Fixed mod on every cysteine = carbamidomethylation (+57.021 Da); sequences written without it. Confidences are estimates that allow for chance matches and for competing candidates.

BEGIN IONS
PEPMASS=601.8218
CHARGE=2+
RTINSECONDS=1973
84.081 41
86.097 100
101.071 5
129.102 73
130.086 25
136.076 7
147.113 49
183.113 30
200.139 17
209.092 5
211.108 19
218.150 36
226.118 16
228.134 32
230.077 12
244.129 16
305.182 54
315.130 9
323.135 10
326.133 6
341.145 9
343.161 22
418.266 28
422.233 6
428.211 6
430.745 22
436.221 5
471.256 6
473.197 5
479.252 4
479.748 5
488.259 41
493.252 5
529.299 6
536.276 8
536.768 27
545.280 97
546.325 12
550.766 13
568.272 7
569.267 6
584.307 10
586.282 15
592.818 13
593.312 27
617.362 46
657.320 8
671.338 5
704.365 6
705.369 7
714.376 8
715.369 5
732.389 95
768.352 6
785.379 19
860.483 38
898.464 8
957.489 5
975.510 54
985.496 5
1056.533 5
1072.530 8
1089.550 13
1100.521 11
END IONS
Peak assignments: y1 +K at 147.113 | y2 +A at 218.150 | y3 +S at 305.182 | y4 +L at 418.266 | y5 +Q at 546.325 | y6 +A at 617.362 | y7 +D at 732.389 | y8 +K at 860.483 | y8^2 at 430.745 | y9 +D at 975.510 | y9^2 at 488.259 | y10 +N at 1089.550 | y10^2 at 545.280 | b2 +LN at 228.134 | b3 +D at 343.161 | b4 +K at 471.256 | b5 +D at 586.282 | b6 +A at 657.320 | b7 +Q at 785.379 | b8 +L at 898.464 | b9 +S at 985.496 | b9^2 at 493.252 | b10 +A at 1056.533 | y1-H2O at 129.102 | y1-NH3 at 130.086 | y5-NH3 at 529.299 | y7-H2O at 714.376 | y7-NH3 at 715.369 | y8-NH3^2 at 422.233 | y9-H2O^2 at 479.252 | y9-NH3^2 at 479.748 | y10-NH3 at 1072.530 | y10-H2O^2 at 536.276 | y10-NH3^2 at 536.768 | b2-NH3 at 211.108 | b3-NH3 at 326.133 | b5-H2O at 568.272 | b7-NH3 at 768.352 | a2 at 200.139 | precursor-H2O^2 at 592.818 | precursor-NH3^2 at 593.312 | ND internal at 230.077 | DK internal at 244.129 | DAQ internal at 315.130 | DAQL internal at 428.211 | NDKD internal at 473.197 | K-NH3 immonium at 84.081 | L/I immonium at 86.097 | Q immonium at 101.071
Proposed peptides:
1) LNDKDAQLSAK: near certain
Elemental formula: C50H87N15O19; Explained intensity: 89%; Bond coverage: 10 of 10; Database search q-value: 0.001; From protein: Putative immunoreactive 43 kDa antigen PG32 (PBR_2501, D8DZE1); Measured neutral mass: 1201.629 Da; Cleavage: one end was not made by the enzyme; Order taken from the database: none

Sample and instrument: Sample: Segatella baroniae B14. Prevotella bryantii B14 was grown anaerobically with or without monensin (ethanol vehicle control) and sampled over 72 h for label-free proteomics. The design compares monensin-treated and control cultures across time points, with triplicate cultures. Experimental condition: strain: B14; material: cells; medium: M2-B. Protease used: trypsin. The measurements used Q Exactive HF as the mass spectrometer and HCD for fragmentation.